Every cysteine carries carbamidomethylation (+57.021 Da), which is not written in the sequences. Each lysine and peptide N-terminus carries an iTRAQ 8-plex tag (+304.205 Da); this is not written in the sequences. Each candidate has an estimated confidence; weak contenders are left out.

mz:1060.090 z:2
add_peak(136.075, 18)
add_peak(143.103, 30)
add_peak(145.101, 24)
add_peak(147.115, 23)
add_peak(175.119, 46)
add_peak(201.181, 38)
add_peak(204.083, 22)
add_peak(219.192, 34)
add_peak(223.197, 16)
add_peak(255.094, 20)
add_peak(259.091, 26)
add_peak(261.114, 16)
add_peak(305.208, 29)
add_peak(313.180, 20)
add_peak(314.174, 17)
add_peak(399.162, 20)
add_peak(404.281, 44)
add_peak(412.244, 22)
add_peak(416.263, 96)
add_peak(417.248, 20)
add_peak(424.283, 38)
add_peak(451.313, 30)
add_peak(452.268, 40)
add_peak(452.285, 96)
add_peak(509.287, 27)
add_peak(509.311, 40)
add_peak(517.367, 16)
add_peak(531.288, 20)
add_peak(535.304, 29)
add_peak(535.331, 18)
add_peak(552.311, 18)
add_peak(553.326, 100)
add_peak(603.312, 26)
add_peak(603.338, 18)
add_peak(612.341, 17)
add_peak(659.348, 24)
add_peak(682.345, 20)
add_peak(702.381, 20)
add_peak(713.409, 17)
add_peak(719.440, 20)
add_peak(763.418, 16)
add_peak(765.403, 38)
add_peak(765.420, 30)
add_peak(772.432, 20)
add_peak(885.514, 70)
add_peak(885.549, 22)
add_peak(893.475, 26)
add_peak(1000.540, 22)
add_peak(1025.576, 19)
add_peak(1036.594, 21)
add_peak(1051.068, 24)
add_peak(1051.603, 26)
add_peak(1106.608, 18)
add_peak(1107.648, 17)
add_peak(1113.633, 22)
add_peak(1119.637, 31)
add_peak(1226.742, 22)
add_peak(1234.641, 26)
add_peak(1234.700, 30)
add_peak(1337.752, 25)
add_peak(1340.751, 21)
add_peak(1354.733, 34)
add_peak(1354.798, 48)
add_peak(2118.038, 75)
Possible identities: {"FTPDQLLDILQDAAVR": "99%"}
Formula: C88[13C]7H155N24[15N]O29
Intensity explained: 37%
Precursor neutral mass: 2118.165 Da
Residues the ladder does not order: P3-D4, A13-V15
Fragment matches: 175.119 = y1; 416.263 = y4; 531.288 = y5; 659.348 = y6; 772.432 = y7; 885.514 = y8; 1000.540 = y9; 1113.633 = y10; 452.285 = b1; 553.326 = b2; 765.403 = b4; 893.475 = b5; 1119.637 = b7; 1337.752 = y12-NH3; 424.283 = a1; 1051.068 = precursor-H2O++; 682.345 = int. PDQLLD

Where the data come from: The sample originates from Arachis hypogaea. Recorded for this sample: run type: fraction series; material: shell; extract: high-pH reversed-phase peptide fraction; itraq channels: mixed treatment conditions. Cleaved with trypsin. Acquisition was done on TripleTOF 5600.